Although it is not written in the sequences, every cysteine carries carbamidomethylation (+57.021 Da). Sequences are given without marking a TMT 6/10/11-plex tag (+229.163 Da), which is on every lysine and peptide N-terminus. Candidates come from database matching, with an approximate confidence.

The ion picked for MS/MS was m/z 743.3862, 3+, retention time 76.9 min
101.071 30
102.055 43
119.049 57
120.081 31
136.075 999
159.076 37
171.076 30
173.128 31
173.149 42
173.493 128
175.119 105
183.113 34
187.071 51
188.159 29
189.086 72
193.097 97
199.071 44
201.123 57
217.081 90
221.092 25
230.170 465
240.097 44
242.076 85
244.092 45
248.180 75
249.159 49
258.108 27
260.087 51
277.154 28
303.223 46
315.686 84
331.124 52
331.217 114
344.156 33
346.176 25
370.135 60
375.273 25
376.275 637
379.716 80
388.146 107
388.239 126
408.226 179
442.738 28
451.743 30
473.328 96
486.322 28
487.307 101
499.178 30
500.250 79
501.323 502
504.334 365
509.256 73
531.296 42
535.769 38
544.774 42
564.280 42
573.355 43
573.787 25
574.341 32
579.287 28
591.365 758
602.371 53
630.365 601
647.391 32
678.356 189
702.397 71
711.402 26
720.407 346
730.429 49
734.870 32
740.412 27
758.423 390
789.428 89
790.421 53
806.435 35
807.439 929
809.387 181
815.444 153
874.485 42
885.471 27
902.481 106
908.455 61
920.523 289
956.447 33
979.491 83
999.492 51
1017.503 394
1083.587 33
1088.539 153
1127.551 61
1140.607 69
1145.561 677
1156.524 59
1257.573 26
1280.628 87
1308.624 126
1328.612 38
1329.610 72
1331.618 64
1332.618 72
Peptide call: TGIEQGSDAGYLSESQK 99%
PTMs: only the fixed ones
Elemental formula: C89[13C]8H156N22[15N]2O35
Theoretical neutral mass: 2227.1374 Da
Mass error: -0.3 ppm
Residues whose order the peaks leave open: none
Fragment annotation:
ion	m/z
Y immonium	136.08
y5	807.44
y3	591.37
b10	1145.56
y1	376.28
b4	630.37
b3	501.32
cleaved tag	230.17
b8	1017.50
b5	758.42
y2	504.33
y4	720.41
y6	920.52
b6	815.44
b9	1088.54
b2	388.24
b11	1308.62
b1	331.22
int. QGSD	388.15
b7	902.48
y2-17	487.31
int. GY-28	193.10
a3	473.33
int. SE	217.08
y5-18	789.43
a11	1280.63
int. GSD-18	242.08
int. SE-28	189.09
y4-18	702.40
y8	1140.61
b10-18	1127.55
int. LS	201.12
a4	602.37
int. GSDA	331.12
b8-18	999.49
int. DA	187.07
int. GSD	260.09
int. YL-28	249.16
a5	730.43
a1	303.22
int. DAG	244.09
int. SE-18	199.07
int. EQ-18	240.10
y3-18	573.36
E immonium	102.06
a7	874.49
int. DA-28	159.08
int. LS-18	183.11
y7	1083.59
y3-17	574.34
int. LS-28	173.13
Q immonium	101.07
int. YL	277.15
y2-18	486.32
int. EQ	258.11
b5-18	740.41
int. GY	221.09
Probably mixed in: TAEYDVAFGER/2 at m/z 743.87, with y1 175.12, b3 531.30, y5 579.29, y6 678.36, b5 809.39, b6 908.46, y8 956.45, b7 979.49, y10 1156.52

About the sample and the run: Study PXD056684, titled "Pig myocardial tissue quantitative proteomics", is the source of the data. Biological source: Sus scrofa domesticus. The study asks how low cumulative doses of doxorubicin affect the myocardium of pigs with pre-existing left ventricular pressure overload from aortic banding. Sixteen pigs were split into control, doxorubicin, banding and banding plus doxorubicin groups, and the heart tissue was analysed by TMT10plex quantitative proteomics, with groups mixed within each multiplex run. Recorded for this sample: strain: Large White; material: myocardial tissue. enzyme=trypsin. Data were collected with HCD fragmentation on Orbitrap Fusion.